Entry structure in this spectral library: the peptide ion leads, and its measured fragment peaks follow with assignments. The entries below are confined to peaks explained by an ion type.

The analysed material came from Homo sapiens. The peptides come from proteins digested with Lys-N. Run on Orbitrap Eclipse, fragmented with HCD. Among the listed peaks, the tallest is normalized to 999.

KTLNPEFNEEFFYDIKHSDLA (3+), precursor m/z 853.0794
[
• 120.0806 999 imm(F)
• 136.0754 627 imm(Y)
• 440.2474 160 b4-NH3
• 542.2557 279 y5
• 670.3448 122 y6
• 683.3610 112 b6
• 830.4380 160 b7
• 898.4583 227 y8
• 944.4821 263 b8
• 999.4848 134 b16-H2O++
• 1061.5128 351 y9
• 1073.5214 166 b9
• 1202.5687 378 b10
• 1208.6014 180 y10
• 1349.6405 216 b11
• 1355.6804 156 y11
]
How sure: very high

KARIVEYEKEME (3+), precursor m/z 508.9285
[
• 130.0496 334 y1-H2O
• 136.0754 999 imm(Y)
• 148.0601 506 y1
• 200.1399 153 b2
• 276.1867 219 b5-NH3++
• 279.0999 239 y2
• 339.2114 133 b3-NH3
• 340.7083 196 b6-NH3++
• 495.2800 178 b8++
• 503.2512 352 p-NH3+++
• 536.2438 274 y4
• 550.7998 166 b9-NH3++
• 614.8320 269 b10-H2O++
• 615.3308 366 b10-NH3++
• 623.8405 463 b10++
• 665.2782 122 y5
• 680.4085 255 b6-NH3
• 689.8378 135 y11-H2O++
• 690.3356 139 y11-NH3++
• 697.4365 232 b6
• 698.8392 510 y11++
• 828.3351 177 y6
• 843.4731 134 b7-NH3
• 972.5156 177 b8-NH3
• 989.5444 308 b8
]
How sure: very high

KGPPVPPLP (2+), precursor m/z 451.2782
[
• 211.1431 21 y2-H2O
• 229.1539 18 y2
• 240.1533 25 b5++
• 252.1360 18 int GPP
• 288.6784 488 b6++
• 294.1791 28 int PPV
• 308.1977 53 y3-H2O
• 337.2047 28 b7++
• 351.2034 41 int GPPV
• 380.2271 18 b4
• 423.2604 70 y4
• 479.2964 999 b5
• 576.3489 133 b6
• 601.3723 66 int PPVPPL
• 645.4045 17 a7
• 673.4037 21 b7
• 758.4906 500 a8
• 769.4662 16 b8-NH3
• 786.4854 671 b8
]
How sure: very high

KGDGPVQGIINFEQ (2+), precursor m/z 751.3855
[
• 120.0808 755 imm(F)
• 130.0496 509 y1-NH3
• 147.0762 999 y1
• 228.1352 168 int VQ
• 258.1091 417 y2-H2O
• 276.1200 155 y2
• 277.1182 141 int FE
• 391.1622 125 int NFE
• 554.2878 156 b6
• 613.8275 181 b12++
• 682.3486 222 b7
• 739.3767 206 b8
• 742.3799 127 p-H2O++
• 824.4625 151 a9
• 852.4620 756 b9
• 965.5331 497 b10
• 1062.5474 151 b11-NH3
• 1079.5898 521 b11
• 1226.6577 189 b12
• 1355.7009 169 b13
]
How sure: very high

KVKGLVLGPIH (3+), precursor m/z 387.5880
[
• 156.0765 999 y1
• 366.2139 145 y3
• 398.2776 149 b8++
• 423.2336 697 y4
• 509.3453 84 b5-NH3
• 526.3707 208 b5
• 536.3166 423 y5
• 625.4367 169 b6
]
How sure: very high